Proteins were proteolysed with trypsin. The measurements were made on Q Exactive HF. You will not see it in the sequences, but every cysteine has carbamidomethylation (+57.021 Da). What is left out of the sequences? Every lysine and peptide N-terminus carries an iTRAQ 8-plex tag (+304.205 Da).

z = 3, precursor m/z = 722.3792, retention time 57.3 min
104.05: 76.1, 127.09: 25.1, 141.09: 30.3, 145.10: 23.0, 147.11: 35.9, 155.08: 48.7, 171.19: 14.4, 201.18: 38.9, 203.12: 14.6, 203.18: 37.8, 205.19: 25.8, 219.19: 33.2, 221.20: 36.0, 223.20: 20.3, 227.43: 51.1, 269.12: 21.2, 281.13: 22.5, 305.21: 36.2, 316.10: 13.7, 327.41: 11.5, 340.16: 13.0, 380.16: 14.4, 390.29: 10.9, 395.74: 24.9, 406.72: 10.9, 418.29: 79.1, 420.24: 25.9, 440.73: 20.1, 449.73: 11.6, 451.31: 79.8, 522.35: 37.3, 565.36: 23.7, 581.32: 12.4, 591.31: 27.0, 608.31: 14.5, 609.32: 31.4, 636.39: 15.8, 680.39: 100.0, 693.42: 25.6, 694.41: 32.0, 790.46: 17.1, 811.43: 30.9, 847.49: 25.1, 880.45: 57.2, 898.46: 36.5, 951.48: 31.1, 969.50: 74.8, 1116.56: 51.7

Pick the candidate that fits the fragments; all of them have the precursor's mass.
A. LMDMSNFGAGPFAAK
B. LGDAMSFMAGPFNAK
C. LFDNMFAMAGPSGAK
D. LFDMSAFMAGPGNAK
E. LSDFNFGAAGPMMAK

(D)

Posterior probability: 0.99
What each peak is: 451.31 [y1]; 522.35 [y2]; 636.39 [y3]; 693.42 [y4]; 790.46 [y5]; 395.74 [y5(2+)]; 847.49 [y6]; 418.29 [b1]; 565.36 [b2]; 680.39 [b3]; 811.43 [b4]; 898.46 [b5]; 969.50 [b6]; 1116.56 [b7]; 880.45 [b5-18]; 951.48 [b6-18]; 127.09 [int(GP-28)]; 155.08 [int(GP)]; 269.12 [int(PGN)]; 340.16 [int(PGNA)]; 104.05 [Imm-M]; 305.21 [whole tag]